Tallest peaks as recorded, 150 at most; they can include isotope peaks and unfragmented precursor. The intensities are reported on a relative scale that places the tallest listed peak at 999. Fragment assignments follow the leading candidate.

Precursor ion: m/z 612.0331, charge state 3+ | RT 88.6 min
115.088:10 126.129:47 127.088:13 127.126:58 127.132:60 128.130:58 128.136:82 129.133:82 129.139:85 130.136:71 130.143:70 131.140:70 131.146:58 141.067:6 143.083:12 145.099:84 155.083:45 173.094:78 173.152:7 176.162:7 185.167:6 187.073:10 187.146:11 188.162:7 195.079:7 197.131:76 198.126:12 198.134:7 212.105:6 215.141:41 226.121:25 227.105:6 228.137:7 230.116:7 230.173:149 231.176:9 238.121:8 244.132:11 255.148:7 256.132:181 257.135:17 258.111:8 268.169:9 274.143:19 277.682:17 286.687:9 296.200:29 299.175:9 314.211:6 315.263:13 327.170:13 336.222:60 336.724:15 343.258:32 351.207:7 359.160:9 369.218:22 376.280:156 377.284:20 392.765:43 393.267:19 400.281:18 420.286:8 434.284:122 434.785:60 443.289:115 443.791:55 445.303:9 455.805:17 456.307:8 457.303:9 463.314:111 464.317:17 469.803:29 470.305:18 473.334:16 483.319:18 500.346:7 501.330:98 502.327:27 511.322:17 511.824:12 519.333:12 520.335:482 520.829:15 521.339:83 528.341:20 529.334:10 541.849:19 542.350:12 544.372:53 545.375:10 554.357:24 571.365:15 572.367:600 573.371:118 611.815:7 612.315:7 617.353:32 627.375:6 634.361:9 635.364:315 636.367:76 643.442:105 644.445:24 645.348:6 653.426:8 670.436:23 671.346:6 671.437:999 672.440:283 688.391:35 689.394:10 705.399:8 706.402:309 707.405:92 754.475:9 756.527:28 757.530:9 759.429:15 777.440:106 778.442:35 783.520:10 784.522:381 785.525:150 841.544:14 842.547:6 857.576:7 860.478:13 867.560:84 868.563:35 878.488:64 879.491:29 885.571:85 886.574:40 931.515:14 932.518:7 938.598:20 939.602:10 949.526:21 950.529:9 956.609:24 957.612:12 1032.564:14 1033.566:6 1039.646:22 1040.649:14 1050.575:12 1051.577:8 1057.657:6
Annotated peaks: y1 376.280; y2 463.314; y3 520.335; y4 635.364; y5 706.402; y6 777.440; y7 878.488; y8 949.526; y9 1050.575; b1 343.258; b2 400.281; b3 501.330; b4 572.367; b5 671.437; b6 784.522; b7 885.571; b8 956.609; b9 1057.657; y2-H2O 445.303; y3-H2O 502.327; y4-H2O 617.353; y5-H2O 688.391; y6-H2O 759.429; y7-H2O 860.478; y8-H2O 931.515; y9-H2O 1032.564; b3-H2O 483.319; b4-H2O 554.357; b5-H2O 653.426; b7-H2O 867.560; b8-H2O 938.598; b9-H2O 1039.646; a1 315.263; a3 473.334; a4 544.372; a5 643.442; a6 756.527; a7 857.576; int AA-CO 115.088; int AA 143.083; int TA-CO 145.099; int TA-H2O 155.083; int TA 173.094; int AD 187.073; int IT-CO 187.146; int IT-H2O 197.131; int GTA-H2O 212.105; int IT 215.141; int ATA-H2O 226.121; int GTA 230.116; int ATA 244.132; int TAT-H2O 256.132; int AAD 258.111; int TAT 274.143; int VIT-H2O 296.200; int VIT 314.211; int TAAD 359.160; whole tag 230.173; tag reporter 126.129; tag reporter 127.126; tag reporter 127.132; tag reporter 128.130; tag reporter 128.136; tag reporter 129.133; tag reporter 129.139; tag reporter 130.136; tag reporter 130.143; tag reporter 131.140; tag reporter 131.146; int IT-H2O 13C 198.134; whole tag 13C 231.176; int TAT-H2O 13C 257.135; y1 13C 377.284; y2 13C 464.317; y3 13C 521.339; a4 13C 545.375; b4 13C 573.371; y4 13C 636.367; a5 13C 644.445; b5 13C 672.440; y5-H2O 13C 689.394; y5 13C 707.405; a6 13C 757.530; y6 13C 778.442; b6 13C 785.525; b7-H2O 13C 868.563; y7 13C 879.491; b7 13C 886.574; y8-H2O 13C 932.518; b8-H2O 13C 939.602; y8 13C 950.529; b8 13C 957.612; y9-H2O 13C 1033.566; b9-H2O 13C 1040.649; y9 13C 1051.577
Candidates:
1. (tmt)-LGTAVITATAADGSK(tmt) (99%)
Mods: a TMT 6/10/11-plex tag on the N-terminus and a TMT 6/10/11-plex tag on K15 | Chemical formula: C74[13C]8H142N18[15N]2O26 | Calculated monoisotopic mass: 1833.0613 Da | Mass error: +8.8 ppm | Bonds covered: 14 of 14 | From protein: Ig domain protein group 2 domain protein (Dhaf_4476, B8FWI0) | Residues: 166-180 | Species: Desulfitobacterium hafniense | Measured neutral mass: 1833.077 Da

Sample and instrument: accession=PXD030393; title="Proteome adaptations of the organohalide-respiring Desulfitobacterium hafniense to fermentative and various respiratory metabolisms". The specimen is from Desulfitobacterium hafniense DCB-2. Sample details: strain: DCB-2; material: cells; extract: OFF-Gel peptide fraction; fraction: 06. Proteins were cut into peptides with trypsin. Instrument and fragmentation method: Orbitrap Fusion Lumos, HCD.